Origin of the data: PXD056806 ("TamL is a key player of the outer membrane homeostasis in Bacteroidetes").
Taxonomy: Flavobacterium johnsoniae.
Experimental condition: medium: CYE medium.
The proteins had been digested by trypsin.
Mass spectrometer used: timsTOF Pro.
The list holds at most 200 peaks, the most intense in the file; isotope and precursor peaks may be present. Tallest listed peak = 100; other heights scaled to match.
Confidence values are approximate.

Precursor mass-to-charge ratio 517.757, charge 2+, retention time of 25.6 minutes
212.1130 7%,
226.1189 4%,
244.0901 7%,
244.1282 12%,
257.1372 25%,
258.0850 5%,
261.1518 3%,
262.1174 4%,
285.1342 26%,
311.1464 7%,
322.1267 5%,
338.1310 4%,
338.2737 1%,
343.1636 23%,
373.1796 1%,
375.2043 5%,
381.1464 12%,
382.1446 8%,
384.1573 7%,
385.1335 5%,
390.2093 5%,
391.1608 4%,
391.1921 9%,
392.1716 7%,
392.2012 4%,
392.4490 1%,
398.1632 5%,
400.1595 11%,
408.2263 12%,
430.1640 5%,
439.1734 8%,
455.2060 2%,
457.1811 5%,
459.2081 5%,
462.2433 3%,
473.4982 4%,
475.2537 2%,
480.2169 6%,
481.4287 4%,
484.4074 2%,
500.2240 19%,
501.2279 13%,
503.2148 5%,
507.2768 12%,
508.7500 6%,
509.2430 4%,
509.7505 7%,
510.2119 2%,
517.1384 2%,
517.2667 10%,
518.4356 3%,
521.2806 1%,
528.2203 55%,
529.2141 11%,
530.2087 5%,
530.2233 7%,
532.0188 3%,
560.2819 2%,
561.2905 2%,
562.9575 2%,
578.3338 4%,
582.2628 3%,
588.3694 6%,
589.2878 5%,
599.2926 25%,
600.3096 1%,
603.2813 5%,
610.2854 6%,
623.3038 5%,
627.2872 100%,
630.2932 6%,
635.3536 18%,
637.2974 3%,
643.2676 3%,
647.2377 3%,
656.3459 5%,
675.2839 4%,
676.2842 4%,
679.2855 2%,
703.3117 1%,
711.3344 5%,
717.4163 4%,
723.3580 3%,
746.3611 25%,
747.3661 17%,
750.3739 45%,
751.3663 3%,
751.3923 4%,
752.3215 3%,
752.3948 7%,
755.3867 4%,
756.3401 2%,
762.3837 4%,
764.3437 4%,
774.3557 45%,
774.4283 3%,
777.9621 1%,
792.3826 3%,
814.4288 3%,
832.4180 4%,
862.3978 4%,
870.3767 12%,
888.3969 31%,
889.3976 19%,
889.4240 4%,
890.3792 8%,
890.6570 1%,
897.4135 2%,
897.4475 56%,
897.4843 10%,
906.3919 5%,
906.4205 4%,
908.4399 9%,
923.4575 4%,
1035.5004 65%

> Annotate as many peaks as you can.
244.0901 is int DGA; 244.1282 is y2-NH3; 257.1372 is a2; 261.1518 is y2; 262.1174 is int FN; 285.1342 is b2; 343.1636 is int DGAV; 375.2043 is int GAVF; 382.1446 is b3-H2O; 391.1608 is int FDGA; 391.1921 is y3-NH3; 400.1595 is b3; 408.2263 is y3; 439.1734 is b4-H2O; 457.1811 is b4; 500.2240 is a5; 501.2279 is a5+i; 508.7500 is parent-H2O(2+); 509.2430 is parent-NH3(2+); 510.2119 is b5-H2O; 528.2203 is b5; 578.3338 is y5; 599.2926 is a6; 627.2872 is b6; 635.3536 is y6; 746.3611 is a7; 747.3661 is a7+i; 750.3739 is y7; 756.3401 is b7-H2O; 774.3557 is b7; 870.3767 is b8-H2O; 888.3969 is b8; 889.3976 is b8+i; 897.4475 is y8

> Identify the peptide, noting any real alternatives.
HFDGAVFNK (99%)

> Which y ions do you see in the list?
y2, y3, y5, y6, y7 and y8.

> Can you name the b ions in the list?
b2, b3, b4, b5, b6, b7 and b8.

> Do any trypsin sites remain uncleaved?
None present.